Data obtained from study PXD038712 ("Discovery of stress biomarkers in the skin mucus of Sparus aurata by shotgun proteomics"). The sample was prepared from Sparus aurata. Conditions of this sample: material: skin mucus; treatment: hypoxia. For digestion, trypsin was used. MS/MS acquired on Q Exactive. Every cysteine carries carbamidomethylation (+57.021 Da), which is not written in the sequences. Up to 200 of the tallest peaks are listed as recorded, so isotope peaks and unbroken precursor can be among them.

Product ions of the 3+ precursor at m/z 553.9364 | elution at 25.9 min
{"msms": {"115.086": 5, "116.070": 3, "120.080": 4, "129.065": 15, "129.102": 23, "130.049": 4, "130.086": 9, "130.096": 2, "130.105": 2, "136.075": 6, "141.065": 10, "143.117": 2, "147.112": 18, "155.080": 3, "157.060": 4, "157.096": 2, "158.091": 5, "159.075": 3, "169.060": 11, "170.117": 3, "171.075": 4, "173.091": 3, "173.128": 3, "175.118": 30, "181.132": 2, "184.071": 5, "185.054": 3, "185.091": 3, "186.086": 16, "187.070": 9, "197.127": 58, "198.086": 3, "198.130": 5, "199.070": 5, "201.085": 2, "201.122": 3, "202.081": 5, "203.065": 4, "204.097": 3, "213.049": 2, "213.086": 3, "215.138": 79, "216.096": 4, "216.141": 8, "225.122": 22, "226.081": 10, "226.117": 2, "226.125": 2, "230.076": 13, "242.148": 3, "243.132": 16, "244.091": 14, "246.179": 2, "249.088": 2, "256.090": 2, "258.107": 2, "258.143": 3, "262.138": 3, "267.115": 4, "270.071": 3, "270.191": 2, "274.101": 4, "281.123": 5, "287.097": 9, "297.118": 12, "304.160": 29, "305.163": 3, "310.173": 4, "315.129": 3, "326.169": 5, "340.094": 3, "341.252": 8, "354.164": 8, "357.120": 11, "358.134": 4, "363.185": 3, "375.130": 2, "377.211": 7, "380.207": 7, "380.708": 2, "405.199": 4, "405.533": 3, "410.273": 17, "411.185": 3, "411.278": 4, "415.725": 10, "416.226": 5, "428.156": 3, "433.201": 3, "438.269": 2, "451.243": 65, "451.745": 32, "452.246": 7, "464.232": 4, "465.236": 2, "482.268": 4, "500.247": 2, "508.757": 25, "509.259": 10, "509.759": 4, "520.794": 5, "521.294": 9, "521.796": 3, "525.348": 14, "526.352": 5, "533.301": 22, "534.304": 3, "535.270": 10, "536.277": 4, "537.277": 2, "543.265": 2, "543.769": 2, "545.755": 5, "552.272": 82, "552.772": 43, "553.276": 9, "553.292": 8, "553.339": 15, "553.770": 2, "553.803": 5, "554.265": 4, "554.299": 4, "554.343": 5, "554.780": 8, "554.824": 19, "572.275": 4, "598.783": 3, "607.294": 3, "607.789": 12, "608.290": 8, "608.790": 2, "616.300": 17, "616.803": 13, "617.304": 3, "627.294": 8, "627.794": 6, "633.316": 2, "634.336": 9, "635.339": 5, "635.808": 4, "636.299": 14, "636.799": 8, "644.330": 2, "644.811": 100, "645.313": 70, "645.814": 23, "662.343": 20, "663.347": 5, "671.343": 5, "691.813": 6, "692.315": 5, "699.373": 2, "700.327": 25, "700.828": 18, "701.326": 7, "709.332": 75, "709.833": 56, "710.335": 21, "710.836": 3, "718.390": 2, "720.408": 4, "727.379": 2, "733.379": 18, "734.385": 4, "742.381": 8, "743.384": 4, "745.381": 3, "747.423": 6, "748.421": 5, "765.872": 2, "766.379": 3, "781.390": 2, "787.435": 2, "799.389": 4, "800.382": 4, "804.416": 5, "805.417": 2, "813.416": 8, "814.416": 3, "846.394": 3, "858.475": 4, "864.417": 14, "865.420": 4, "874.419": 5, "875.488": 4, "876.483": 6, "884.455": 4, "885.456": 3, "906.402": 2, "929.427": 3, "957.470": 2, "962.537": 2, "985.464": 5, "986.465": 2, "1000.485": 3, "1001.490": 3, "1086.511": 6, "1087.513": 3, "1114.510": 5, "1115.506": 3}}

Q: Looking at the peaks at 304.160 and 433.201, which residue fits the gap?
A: They sit 129.041 apart, and that matches glutamate (E) (residue mass 129.043).

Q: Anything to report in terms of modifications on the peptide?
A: No modification to report.

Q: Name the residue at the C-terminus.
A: That is arginine (R).

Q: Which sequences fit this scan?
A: ELEGQSDAAAVREER
Probability: 99%

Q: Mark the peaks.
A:
m/z 158.091: y1-17
m/z 159.075: internal EG-28
m/z 169.060: internal EG-18
m/z 175.118: y1
m/z 185.054: internal SD-18
m/z 186.086: internal GQ
m/z 187.070: internal EG
m/z 198.086: internal QS-18
m/z 203.065: internal SD
m/z 215.138: a2
m/z 216.096: internal QS
m/z 216.141: a2 13C
m/z 225.122: b2-18
m/z 226.125: b2-18 13C
m/z 242.148: internal AAV
m/z 243.132: b2
m/z 256.090: internal SDA-18
m/z 258.107: internal DAA
m/z 274.101: internal SDA
m/z 297.118: internal EGQ-18
m/z 304.160: y2
m/z 305.163: y2 13C
m/z 315.129: internal EGQ
m/z 354.164: b3-18
m/z 380.207: y6(2+)
m/z 380.708: y6(2+) 13C
m/z 411.185: b4-18
m/z 415.725: y7(2+)
m/z 416.226: y7(2+) 13C
m/z 433.201: y3
m/z 451.243: y8(2+)
m/z 451.745: y8(2+) 13C
m/z 452.246: y8(2+) 13C2
m/z 500.247: y9-17(2+)
m/z 508.757: y9(2+)
m/z 509.259: y9(2+) 13C
m/z 509.759: y9(2+) 13C2
m/z 543.265: y10-18(2+)
m/z 543.769: y10-18(2+) 13C
m/z 552.272: y10(2+)
m/z 552.772: y10(2+) 13C
m/z 553.276: y10(2+) 13C2
m/z 572.275: y4-17
m/z 607.294: y11-18(2+)
m/z 607.789: y11-17(2+)
m/z 608.290: y11-17(2+) 13C
m/z 608.790: y11-17(2+) 13C2
m/z 616.300: y11(2+)
m/z 616.803: y11(2+) 13C
m/z 617.304: y11(2+) 13C2
m/z 635.808: y12-18(2+)
m/z 636.299: y12-17(2+)
m/z 636.799: y12-17(2+) 13C
m/z 644.811: y12(2+)
m/z 645.313: y12(2+) 13C
m/z 645.814: y12(2+) 13C2
m/z 671.343: y5-17
m/z 700.327: y13-18(2+)
m/z 700.828: y13-18(2+) 13C
m/z 701.326: y13-18(2+) 13C2
m/z 709.332: y13(2+)
m/z 709.833: y13(2+) 13C
m/z 710.335: y13(2+) 13C2
m/z 710.836: y13(2+) 13C3
m/z 742.381: y6-17
m/z 743.384: y6-17 13C
m/z 765.872: y14(2+)
m/z 766.379: y14(2+) 13C
m/z 813.416: y7-17
m/z 814.416: y7-17 13C
m/z 884.455: y8-17
m/z 885.456: y8-17 13C
m/z 1086.511: y10-17
m/z 1087.513: y10-17 13C

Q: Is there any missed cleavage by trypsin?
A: 1: after R12.

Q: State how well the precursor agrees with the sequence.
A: Using the theoretical m/z of 553.9359, one obtains an error of +0.8 ppm.